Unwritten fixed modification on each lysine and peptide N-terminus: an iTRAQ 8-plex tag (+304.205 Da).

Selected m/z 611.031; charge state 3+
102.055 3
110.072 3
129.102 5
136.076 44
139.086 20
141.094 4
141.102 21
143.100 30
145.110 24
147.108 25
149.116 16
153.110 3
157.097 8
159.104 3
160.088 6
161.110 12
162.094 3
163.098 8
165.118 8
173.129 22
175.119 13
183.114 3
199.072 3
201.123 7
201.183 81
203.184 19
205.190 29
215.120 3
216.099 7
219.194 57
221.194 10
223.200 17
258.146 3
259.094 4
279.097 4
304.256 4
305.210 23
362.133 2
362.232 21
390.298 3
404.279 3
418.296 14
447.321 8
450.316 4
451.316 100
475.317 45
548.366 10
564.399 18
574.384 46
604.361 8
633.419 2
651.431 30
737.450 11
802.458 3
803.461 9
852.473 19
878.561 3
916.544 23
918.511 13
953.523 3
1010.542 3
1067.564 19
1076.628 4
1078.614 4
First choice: GIVYDTGGLSIK
Confidence: 99%
Also possible: none in contention
Modifications: only the fixed ones | Calculated mass: 1830.0712 Da | Intensity explained: 42% | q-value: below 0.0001
What each peak is: 451.316 [y1+], 574.384 [b3+], 475.317 [b2+], 136.076 [imm Y], 651.431 [y3+], 305.210 [whole tag], 362.232 [b1+], 852.473 [b5+], 1067.564 [b8+], 564.399 [y2+], 737.450 [b4+], 447.321 [a2+], 216.099 [internal-TGG], 1076.628 [y8-H2O+], 258.146 [internal-GLS], 1010.542 [b7+], 953.523 [b6+], 878.561 [y6+], 633.419 [y3-H2O+]

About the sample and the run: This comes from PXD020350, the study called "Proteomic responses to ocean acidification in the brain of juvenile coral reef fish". Source organism: Acanthochromis polyacanthus. Experimental condition: material: whole brain; time: juvenile, 5 weeks old; extract: protein, tryptic peptides, SCX fractionated; mixed channels: control and elevated CO2 (short-term, long-term, inter-generational) for sensitive and tolerant parental phenotypes. Proteins were cut into peptides with trypsin. The measurements were made on Q Exactive HF.